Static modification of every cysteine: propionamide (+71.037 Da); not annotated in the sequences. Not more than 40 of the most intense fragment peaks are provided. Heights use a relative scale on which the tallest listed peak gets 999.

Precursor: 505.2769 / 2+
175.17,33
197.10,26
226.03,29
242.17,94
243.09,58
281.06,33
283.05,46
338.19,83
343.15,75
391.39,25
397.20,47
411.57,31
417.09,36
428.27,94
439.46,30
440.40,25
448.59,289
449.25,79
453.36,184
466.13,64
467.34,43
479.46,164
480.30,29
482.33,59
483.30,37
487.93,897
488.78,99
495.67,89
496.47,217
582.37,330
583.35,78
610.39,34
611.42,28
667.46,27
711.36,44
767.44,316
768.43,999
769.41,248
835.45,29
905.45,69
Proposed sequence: LKGEPYFR [99%]
Mods: none
Intensity explained: 47%
Bond coverage: 5 of 7
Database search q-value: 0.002
Observed mass: 1008.539 Da
Assignments: 175.17 [y1], 242.17 [b2], 428.27 [b4], 448.59 [y7++], 496.47 [precursor-H2O++], 582.37 [y4], 583.35 [y4 13C], 711.36 [y5], 768.43 [y6], 769.41 [y6 13C], 835.45 [b7]

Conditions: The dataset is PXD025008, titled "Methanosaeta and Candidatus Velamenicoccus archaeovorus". Conditions of this sample: run type: fraction series; organism: Methanosaeta and Candidatus Velamenicoccus archaeovorus (enrichment culture); material: cells; medium: methanogenic medium with limonene as carbon source; extract: 10 000 S pellet (10kS cells); fraction: gel slice 10. Protease used: trypsin. The fragmentation method was CID, and the measurements were made on LTQ Orbitrap Velos. Fragment tolerance: 0.5 m/z.